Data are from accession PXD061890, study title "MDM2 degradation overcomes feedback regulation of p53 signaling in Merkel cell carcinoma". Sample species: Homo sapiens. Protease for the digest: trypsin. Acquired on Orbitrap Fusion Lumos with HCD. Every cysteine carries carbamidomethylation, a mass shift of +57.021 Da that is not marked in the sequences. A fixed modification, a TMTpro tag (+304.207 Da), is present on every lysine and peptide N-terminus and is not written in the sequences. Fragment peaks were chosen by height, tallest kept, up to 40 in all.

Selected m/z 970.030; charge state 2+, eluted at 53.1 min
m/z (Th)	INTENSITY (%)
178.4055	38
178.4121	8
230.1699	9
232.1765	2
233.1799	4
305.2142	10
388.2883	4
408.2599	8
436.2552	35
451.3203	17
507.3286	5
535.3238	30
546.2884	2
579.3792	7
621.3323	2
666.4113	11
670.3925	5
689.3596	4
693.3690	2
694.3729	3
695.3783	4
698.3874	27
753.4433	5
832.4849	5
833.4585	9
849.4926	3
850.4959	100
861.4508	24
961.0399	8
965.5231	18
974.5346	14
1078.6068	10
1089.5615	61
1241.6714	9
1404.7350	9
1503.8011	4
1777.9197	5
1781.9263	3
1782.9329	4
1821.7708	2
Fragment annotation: 305.2142: tag ion, 408.2599: a1, 436.2552: b1, 451.3203: y1, 507.3286: a2, 535.3238: b2, 579.3792: y2, 666.4113: y3, 670.3925: a3, 698.3874: b3, 753.4433: y4, 832.4849: y5-H2O, 833.4585: a4, 850.4959: y5, 861.4508: b4, 965.5231: y6, 974.5346: b5, 1078.6068: y7, 1089.5615: b6, 1241.6714: y8, 1404.7350: y9, 1503.8011: y10
First choice: MVYYLDPSSQK
Est. probability: 0.99
Modified residues: only the fixed ones
Elemental formula: C76[13C]14H141N15[15N]4O25S
Explained intensity: 80%
Protein's organism: Homo sapiens
Residues the ladder does not order: none